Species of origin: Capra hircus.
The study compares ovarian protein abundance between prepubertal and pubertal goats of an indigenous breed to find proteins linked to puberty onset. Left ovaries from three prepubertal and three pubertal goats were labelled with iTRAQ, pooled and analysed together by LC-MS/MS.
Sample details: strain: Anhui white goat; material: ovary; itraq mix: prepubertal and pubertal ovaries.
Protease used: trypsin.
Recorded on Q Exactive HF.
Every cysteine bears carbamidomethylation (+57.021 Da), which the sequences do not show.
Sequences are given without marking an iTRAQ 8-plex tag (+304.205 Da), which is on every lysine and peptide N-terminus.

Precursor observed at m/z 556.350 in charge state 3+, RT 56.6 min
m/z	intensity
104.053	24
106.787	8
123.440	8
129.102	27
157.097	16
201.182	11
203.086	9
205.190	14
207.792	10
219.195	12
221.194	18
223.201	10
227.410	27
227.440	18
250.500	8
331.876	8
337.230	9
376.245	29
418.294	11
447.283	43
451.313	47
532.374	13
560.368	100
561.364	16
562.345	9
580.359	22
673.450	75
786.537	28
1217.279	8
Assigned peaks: 104.053 Imm-M, 376.245 b1, 447.283 b2, 451.313 y1, 532.374 a3, 560.368 b3, 562.345 y2-H2O, 580.359 y2, 673.450 b4, 786.537 b5
Suggested sequence: AAIIIMAVEK (confidence 99%)
Mods: only the fixed ones; Molecular formula: C62[13C]14H135N17[15N]2O19S; Monoisotopic mass: 1666.0313 Da; Explained intensity: 61%; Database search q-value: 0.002; Source protein: E3 ubiquitin-protein ligase UBR5 (UBR5, A0A452FGR8); Taxon: Capra hircus; Stretches of unproven order: M6-V8